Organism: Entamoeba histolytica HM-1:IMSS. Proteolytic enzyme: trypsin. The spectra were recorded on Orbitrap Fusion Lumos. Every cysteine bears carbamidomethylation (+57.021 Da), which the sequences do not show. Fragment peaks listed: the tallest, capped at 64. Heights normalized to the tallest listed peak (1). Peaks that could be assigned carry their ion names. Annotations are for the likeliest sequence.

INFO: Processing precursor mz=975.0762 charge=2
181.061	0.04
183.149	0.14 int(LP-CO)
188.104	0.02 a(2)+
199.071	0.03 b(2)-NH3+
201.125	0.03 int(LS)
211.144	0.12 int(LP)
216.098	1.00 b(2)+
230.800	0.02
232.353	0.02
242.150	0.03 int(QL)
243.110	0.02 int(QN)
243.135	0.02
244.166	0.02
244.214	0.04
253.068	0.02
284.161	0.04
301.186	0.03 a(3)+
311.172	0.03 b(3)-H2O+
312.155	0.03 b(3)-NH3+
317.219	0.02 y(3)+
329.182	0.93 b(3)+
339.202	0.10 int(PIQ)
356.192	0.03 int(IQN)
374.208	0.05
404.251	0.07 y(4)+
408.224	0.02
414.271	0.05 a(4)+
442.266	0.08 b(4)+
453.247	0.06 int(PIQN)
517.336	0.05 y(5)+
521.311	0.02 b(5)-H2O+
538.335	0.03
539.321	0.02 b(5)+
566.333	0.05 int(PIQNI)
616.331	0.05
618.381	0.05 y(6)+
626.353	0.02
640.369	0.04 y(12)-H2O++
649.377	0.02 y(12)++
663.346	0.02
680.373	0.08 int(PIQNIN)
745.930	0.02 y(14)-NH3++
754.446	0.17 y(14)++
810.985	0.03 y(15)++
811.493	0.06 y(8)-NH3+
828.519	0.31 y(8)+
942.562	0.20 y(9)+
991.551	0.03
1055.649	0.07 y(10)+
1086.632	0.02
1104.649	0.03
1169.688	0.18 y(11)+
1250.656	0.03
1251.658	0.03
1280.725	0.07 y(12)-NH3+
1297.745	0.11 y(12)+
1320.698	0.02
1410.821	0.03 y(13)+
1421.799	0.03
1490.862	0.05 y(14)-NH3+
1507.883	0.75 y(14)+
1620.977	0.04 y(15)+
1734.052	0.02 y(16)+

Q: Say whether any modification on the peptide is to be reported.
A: None to report.

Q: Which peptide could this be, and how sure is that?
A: SQLLPIQNINPLTLSGLK (almost certain)

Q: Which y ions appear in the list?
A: y3, y4, y5, y6, y8, y9, y10, y11, y12, y13, y14, y15 and y16.

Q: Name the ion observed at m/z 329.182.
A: mz=329.182; ion=b(3)+; description=the first 3 residues (SQL), charge 1+

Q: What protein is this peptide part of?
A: Uncharacterized protein (EHI_163570, C4M3T8), residues 289 to 306.